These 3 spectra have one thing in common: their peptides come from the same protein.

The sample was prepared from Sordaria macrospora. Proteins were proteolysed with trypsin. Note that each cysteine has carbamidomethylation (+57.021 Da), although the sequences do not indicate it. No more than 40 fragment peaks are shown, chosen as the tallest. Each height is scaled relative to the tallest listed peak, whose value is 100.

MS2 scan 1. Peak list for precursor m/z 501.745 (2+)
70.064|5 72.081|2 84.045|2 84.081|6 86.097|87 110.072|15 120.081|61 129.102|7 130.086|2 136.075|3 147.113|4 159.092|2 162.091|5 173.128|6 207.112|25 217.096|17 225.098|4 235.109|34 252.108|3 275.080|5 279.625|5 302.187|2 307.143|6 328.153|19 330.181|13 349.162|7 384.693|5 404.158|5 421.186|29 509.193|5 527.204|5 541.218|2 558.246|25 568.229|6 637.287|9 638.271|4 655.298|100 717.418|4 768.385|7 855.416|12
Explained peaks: 147.11 [y1] | 307.14 [y2] | 421.19 [y3] | 558.25 [y4] | 279.63 [y4++] | 655.30 [y5] | 328.15 [y5++] | 768.39 [y6] | 384.69 [y6++] | 855.42 [y7] | 235.11 [b2] | 129.10 [y1-H2O] | 130.09 [y1-NH3] | 404.16 [y3-NH3] | 541.22 [y4-NH3] | 638.27 [y5-NH3] | 217.10 [b2-H2O] | 330.18 [b3-H2O] | 207.11 [a2] | 252.11 [internal HN] | 275.08 [internal NC] | 349.16 [internal PHN] | 509.19 [internal PHNC] | 70.06 [imm P] | 84.08 [imm K-NH3] | 86.10 [imm L/I] | 110.07 [imm H] | 120.08 [imm F]
Leading candidate: FSLPHNCK (very high)

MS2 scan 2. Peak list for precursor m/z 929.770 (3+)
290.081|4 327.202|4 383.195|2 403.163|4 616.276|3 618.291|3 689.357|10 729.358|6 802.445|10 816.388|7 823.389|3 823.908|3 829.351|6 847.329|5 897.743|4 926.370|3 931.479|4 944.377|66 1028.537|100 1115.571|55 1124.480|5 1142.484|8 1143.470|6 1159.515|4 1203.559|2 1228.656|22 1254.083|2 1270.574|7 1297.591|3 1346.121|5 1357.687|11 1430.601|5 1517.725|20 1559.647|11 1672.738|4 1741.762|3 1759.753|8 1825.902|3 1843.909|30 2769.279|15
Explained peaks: 689.36 [y6] | 802.45 [y7] | 931.48 [y8] | 1028.54 [y9] | 1115.57 [y10] | 1228.66 [y11] | 1357.69 [y12] | 1517.73 [y13] | 1843.91 [y16] | 383.20 [b4] | 829.35 [b8] | 944.38 [b9] | 1142.48 [b11] | 1270.57 [b12] | 1430.60 [b13] | 1559.65 [b14] | 1672.74 [b15] | 1759.75 [b16] | 1825.90 [y16-H2O] | 926.37 [b9-H2O] | 1124.48 [b11-H2O] | 1741.76 [b16-H2O] | 290.08 [internal CE] | 327.20 [internal PTK] | 403.16 [internal CEL] | 616.28 [internal PTKCE] | 729.36 [internal PTKCEL]
Leading candidate: PPSTGTCQDPTKCELSPEISNALER (very high)

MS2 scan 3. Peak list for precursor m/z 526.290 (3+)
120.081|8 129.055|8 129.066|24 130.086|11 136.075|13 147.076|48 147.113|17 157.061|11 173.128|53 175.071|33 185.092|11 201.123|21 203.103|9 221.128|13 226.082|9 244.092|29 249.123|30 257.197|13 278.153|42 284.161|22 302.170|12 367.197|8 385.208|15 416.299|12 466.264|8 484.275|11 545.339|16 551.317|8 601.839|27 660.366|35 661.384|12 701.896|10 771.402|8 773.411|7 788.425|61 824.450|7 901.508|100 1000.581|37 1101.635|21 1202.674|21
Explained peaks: 147.11 [y1] | 416.30 [y3] | 545.34 [y4] | 660.37 [y5] | 788.43 [y6] | 901.51 [y7] | 1000.58 [y8] | 551.32 [y9++] | 1202.67 [y10] | 601.84 [y10++] | 701.90 [y12++] | 175.07 [b2] | 130.09 [y1-NH3] | 771.40 [y6-NH3] | 157.06 [b2-H2O] | 244.09 [b3-H2O] | 147.08 [a2] | 173.13 [internal SI-CO] | 185.09 [internal TT-H2O] | 201.12 [internal SI] | 203.10 [internal TT] | 284.16 [internal SIT-H2O] | 302.17 [internal SIT]
Leading candidate: SSSITTVLQDELRK (very high)

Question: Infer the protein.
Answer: Uncharacterized protein (SMACR_12719, A0A8S8ZET2).

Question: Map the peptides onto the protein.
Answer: PPSTGTCQDPTKCELSPEISNALER (2-26), FSLPHNCK (27-34), SSSITTVLQDELRK (55-68).

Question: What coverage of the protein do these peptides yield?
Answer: 47 of 77 residues; coverage 61%.